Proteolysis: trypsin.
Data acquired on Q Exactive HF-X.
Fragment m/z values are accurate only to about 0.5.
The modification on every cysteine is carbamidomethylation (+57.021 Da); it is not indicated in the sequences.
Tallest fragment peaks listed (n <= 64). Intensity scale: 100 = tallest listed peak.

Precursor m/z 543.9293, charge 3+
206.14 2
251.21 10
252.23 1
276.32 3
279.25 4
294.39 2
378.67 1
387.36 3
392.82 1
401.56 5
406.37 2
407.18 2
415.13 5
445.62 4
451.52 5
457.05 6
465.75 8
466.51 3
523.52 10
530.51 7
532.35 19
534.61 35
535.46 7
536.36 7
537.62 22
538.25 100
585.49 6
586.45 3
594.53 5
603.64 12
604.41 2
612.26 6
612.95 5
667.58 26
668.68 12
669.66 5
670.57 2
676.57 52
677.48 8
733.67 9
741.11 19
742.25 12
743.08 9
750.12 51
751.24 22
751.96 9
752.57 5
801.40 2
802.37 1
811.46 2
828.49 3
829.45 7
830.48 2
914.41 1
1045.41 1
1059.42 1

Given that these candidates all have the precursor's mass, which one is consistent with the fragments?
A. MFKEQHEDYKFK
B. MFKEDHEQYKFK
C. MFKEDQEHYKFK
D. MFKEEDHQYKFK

Answer A: MFKEQHEDYKFK. Matched ions (b and y): 18 for A, 13 for B, 13 for C and 13 for D.

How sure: 0.99
Identified fragments:
- 585.49: y(4)+
- 829.45: y(6)+ +ED
- 415.13: y(6)++
- 612.26: y(9)++ +EQH
- 676.57: y(10)++ +K
- 750.12: y(11)++ +F
- 279.25: b(2)+ +MF
- 407.18: b(3)+ +K
- 801.40: b(6)+ +EQH
- 465.75: b(7)++ +E
- 1045.41: b(8)+ +D
- 523.52: b(8)++
- 667.58: y(10)-H2O++
- 741.11: y(11)-H2O++
- 251.21: a(2)+
- 603.64: y(9)-H2O++ or y(9)-NH3++
- 538.25: p-H2O+++
- 586.45: y(4)+ iso1
- 830.48: y(6)+ iso1